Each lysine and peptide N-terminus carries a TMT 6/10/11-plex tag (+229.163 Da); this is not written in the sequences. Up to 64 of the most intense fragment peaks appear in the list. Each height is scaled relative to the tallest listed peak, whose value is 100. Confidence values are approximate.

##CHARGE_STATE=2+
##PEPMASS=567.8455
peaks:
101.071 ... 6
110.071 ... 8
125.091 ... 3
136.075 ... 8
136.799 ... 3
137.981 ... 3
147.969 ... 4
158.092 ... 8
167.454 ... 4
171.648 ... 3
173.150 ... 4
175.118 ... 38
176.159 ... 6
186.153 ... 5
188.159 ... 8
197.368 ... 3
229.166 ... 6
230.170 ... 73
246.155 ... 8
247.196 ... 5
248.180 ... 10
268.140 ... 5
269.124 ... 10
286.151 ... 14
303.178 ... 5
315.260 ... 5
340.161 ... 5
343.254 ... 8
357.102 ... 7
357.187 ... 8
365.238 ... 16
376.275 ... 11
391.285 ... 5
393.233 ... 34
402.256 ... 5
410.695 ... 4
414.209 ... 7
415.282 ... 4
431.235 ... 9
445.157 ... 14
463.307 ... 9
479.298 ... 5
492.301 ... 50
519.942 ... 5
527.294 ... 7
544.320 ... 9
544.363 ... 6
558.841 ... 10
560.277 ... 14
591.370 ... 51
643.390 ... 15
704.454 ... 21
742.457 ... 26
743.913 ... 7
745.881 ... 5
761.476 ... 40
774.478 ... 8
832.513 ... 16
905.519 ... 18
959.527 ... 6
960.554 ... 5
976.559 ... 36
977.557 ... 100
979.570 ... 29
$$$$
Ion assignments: 175.118 y1 +R, 303.178 y2 +Q, 431.235 y4 +GA, 544.320 y5 +I, 643.390 y6 +V, 742.457 y7 +V, 393.233 b1 +Y, 492.301 b2 +V, 591.370 b3 +V, 704.454 b4 +I, 761.476 b5 +G, 832.513 b6 +A, 158.092 y1-NH3, 286.151 y2-NH3, 357.187 y3-NH3, 414.209 y4-NH3, 527.294 y5-NH3, 365.238 a1, 558.841 prec-H2O++, 101.071 Imm-Q, 136.075 Imm-Y, 230.170 tag ion
Likeliest peptide: YVVIGAQR
Confidence: very strong
Calculated mass: 1133.6760 Da; Precursor error: +0.4 ppm; Intensity explained: 53%; Cleavages seen: 7 of 7; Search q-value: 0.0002; Neutral mass: 1133.676 Da

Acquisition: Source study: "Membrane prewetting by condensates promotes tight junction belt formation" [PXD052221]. Species of origin: Canis lupus familiaris. Conditions of this sample: strain: MDCK-II. The peptides come from proteins digested with trypsin. The instrument was Orbitrap Fusion Lumos.